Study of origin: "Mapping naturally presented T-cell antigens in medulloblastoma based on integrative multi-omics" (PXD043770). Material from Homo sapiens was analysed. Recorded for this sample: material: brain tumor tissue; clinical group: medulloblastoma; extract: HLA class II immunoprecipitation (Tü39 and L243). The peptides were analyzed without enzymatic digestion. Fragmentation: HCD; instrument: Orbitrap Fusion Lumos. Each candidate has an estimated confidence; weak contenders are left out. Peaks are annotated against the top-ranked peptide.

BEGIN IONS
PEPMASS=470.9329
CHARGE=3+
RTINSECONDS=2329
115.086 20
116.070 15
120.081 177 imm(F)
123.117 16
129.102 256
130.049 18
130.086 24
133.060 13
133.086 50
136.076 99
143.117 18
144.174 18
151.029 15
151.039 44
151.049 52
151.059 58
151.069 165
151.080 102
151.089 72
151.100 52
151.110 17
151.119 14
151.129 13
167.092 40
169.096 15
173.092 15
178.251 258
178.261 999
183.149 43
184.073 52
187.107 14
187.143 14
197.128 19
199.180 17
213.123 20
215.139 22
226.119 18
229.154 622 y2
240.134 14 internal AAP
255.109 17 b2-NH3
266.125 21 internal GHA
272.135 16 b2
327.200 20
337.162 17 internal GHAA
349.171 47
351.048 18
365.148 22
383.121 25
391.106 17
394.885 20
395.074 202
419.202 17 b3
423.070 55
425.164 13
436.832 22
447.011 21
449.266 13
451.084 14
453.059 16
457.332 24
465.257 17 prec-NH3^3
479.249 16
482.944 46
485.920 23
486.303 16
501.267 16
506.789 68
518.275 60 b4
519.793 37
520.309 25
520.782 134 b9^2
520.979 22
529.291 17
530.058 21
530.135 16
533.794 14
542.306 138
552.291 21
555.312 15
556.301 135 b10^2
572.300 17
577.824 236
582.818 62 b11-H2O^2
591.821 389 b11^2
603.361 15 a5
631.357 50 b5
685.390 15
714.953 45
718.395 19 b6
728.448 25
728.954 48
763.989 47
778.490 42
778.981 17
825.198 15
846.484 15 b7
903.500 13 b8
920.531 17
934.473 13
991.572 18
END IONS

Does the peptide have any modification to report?
No, none.

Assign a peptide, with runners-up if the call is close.
DRFVLSKGHAAPI, 99%

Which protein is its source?
Transketolase (TKT, P29401), residues 69 to 81.

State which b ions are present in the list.
b2, b3, b4, b5, b6, b7, b8, b9, b10 and b11.

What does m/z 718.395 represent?
m/z 718.395 is due to b6, that is, the first 6 residues (DRFVLS), charge 1+.

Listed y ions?
y2.